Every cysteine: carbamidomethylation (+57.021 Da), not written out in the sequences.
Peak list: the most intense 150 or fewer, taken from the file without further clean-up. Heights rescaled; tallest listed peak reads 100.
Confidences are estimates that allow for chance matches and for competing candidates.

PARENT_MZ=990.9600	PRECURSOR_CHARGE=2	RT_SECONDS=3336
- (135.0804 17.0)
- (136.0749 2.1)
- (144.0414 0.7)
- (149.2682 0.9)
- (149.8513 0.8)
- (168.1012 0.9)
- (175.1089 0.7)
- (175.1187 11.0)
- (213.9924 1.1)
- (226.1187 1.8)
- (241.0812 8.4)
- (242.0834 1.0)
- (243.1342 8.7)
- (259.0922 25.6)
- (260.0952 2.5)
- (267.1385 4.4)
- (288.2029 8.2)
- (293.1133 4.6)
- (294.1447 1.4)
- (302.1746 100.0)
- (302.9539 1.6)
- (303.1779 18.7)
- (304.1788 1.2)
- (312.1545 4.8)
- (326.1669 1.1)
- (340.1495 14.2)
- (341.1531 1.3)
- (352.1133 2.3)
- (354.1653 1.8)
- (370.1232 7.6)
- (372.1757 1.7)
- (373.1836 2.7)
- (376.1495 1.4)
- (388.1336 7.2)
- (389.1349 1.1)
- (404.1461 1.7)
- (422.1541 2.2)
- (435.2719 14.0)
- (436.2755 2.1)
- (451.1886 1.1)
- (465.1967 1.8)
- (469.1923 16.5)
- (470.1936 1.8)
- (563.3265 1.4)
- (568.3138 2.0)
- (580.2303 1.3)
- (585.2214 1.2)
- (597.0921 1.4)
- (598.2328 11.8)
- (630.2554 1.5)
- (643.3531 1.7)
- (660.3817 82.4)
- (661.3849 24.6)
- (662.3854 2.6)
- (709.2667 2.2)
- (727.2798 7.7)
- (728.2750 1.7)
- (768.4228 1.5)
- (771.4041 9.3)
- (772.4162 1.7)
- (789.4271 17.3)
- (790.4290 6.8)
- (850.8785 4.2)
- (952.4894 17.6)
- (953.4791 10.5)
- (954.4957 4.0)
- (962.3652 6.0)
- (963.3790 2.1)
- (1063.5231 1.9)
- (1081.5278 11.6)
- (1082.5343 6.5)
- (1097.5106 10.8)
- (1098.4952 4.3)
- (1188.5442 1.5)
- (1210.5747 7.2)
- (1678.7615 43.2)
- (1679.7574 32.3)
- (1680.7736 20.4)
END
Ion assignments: imm. Y (136.0749) | y1 (175.1187) | internal PQ (226.1187) | internal EE-18 (241.0812) | internal EE-18 M+1 (242.0834) | internal LE (243.1342) | internal EE (259.0922) | internal EE M+1 (260.0952) | y2 (288.2029) | internal EY (293.1133) | internal LEE-18 (354.1653) | internal EEE-18 (370.1232) | internal LEE (372.1757) | internal EEE (388.1336) | internal EEE M+1 (389.1349) | internal EEY-18 (404.1461) | internal EEY (422.1541) | y3 (435.2719) | y3 M+1 (436.2755) | y4 (563.3265) | y5-17 (643.3531) | y5 (660.3817) | y5 M+1 (661.3849) | y5 M+2 (662.3854) | y6 (789.4271) | y6 M+1 (790.4290) | y7 (952.4894) | y8-18 (1063.5231) | y8 (1081.5278) | y8 M+1 (1082.5343) | y9 (1210.5747) | y13-17 (1678.7615) | y13-17 M+1 (1679.7574) | y13-17 M+2 (1680.7736)
Potential peptides:
1) [Acetyl]-SRQDLEEEYEPQFLR (probable)
Mods: acetylation on the N-terminus; Explained intensity: 58%

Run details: Species sampled: Homo sapiens. The fragmentation method was HCD.